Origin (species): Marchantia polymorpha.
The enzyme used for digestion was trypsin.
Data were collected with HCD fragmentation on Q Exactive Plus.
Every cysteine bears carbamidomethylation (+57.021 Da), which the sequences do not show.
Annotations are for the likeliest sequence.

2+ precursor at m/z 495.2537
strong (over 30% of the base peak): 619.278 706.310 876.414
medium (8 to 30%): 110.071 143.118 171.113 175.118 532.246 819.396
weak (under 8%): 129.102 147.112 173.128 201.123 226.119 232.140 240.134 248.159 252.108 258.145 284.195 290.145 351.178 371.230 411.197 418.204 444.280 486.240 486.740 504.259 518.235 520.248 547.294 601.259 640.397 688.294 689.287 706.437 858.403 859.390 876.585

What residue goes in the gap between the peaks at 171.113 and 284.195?
Here the gap is 113.082, a match for leucine or isoleucine (L/I) with its residue mass of 113.084.

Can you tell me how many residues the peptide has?
Length: 9 residues.

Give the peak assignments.
143.118: a2, 171.113: b2, 173.128: int(LS-CO), 175.118: y1, 201.123: int(LS), 240.134: int(GLS-H2O), 258.145: int(GLS), 284.195: b3, 290.145: y2, 371.230: b4, 418.204: y3, 486.740: precursor-NH3^2+, 532.246: y4, 619.278: y5, 688.294: y6-H2O, 689.287: y6-NH3, 706.310: y6, 819.396: y7, 858.403: y8-H2O, 859.390: y8-NH3, 876.414: y8

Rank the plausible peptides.
LGLSSNQDR [0.99]

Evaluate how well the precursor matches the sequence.
Calculated m/z: 495.2542; error: -0.9 ppm.